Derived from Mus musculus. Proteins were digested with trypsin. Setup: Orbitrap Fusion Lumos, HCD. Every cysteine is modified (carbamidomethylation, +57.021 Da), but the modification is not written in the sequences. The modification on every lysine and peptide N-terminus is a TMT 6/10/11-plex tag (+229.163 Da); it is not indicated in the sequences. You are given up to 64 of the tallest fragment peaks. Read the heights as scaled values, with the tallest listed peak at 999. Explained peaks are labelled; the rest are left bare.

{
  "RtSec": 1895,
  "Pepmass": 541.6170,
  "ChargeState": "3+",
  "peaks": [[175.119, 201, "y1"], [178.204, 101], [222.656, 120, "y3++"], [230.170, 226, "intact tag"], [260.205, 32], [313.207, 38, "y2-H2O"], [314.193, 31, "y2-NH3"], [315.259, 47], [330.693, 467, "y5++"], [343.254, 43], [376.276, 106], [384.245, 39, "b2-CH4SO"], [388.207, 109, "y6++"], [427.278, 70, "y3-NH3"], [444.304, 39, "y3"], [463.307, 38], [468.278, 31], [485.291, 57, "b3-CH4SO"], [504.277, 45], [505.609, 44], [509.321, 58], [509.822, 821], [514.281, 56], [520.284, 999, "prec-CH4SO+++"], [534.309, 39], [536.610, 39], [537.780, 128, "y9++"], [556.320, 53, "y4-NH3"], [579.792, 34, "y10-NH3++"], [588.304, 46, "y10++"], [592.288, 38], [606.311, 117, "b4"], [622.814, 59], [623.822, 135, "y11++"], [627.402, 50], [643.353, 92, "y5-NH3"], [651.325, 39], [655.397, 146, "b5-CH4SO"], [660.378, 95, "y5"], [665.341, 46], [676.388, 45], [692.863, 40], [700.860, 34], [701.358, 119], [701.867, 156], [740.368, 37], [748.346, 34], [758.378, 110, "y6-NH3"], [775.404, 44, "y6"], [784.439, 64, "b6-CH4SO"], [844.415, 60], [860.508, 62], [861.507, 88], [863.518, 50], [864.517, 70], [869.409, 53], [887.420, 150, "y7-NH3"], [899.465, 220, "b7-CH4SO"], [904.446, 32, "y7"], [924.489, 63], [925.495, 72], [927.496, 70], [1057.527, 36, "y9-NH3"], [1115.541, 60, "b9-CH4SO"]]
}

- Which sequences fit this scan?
  M[Oxidation]ATGIEDSELRR
Probability correct: 99%